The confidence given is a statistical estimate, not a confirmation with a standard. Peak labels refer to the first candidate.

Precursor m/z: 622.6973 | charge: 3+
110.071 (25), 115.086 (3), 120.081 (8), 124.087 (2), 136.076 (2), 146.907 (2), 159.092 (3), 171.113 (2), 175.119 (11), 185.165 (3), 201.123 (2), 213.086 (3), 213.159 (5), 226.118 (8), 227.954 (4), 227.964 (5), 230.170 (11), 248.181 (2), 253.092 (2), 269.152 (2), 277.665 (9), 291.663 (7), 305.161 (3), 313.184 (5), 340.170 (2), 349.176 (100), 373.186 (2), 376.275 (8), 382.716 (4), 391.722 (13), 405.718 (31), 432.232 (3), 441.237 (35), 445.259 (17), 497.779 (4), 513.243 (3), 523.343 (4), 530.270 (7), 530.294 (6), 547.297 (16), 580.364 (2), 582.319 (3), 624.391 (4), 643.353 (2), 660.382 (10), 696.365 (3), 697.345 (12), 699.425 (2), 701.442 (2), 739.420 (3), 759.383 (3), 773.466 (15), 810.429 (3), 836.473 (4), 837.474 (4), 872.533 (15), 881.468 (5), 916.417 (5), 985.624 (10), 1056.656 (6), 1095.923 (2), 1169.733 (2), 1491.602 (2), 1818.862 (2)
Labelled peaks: 175.119 y1 +R, 547.297 y4 +PQF, 660.382 y5 +I, 773.466 y6 +I, 872.533 y7 +V, 985.624 y8 +I, 1056.656 y9 +A, 1169.733 y10 +L, 445.259 b2 +[TMT6plex]-SQ, 582.319 b3 +H, 291.663 b3²⁺, 697.345 b4 +D, 349.176 b4²⁺, 810.429 b5 +L, 405.718 b5²⁺, 881.468 b6 +A, 441.237 b6²⁺, 497.779 b7²⁺ +I, 305.161 y2-NH3, 530.270 y4-NH3, 643.353 y5-NH3, 340.170 b4-H2O²⁺, 432.232 b6-H2O²⁺, 837.474 b13-H2O²⁺, 185.165 internal-IV-CO, 213.159 internal-IV, 226.118 internal-PQ, 253.092 internal-HD, 373.186 internal-PQF, 110.071 Imm-H, 120.081 Imm-F, 230.170 intact tag
Candidates: {"[TMT6plex]-SQHDLAIVIIPQFR": "very strong, 99%"}
Modified residues: a TMT 6/10/11-plex tag on the N-terminus; Intensity explained: 77%; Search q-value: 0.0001; Measured neutral mass: 1865.070 Da; Residues whose order the peaks leave open: S1-Q2, P11-F13

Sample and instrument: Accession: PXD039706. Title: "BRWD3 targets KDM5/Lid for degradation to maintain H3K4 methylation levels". The material is from Drosophila melanogaster. Sample conditions: material: embryos; time: 18-24 h after egg laying; extract: anti-HA immunoprecipitation; mixed conditions: BRWD3-HA IP and Oregon-R control IP, 3 replicates each. The proteins had been digested by trypsin. MS2 spectra: HCD, acquired on Orbitrap Fusion.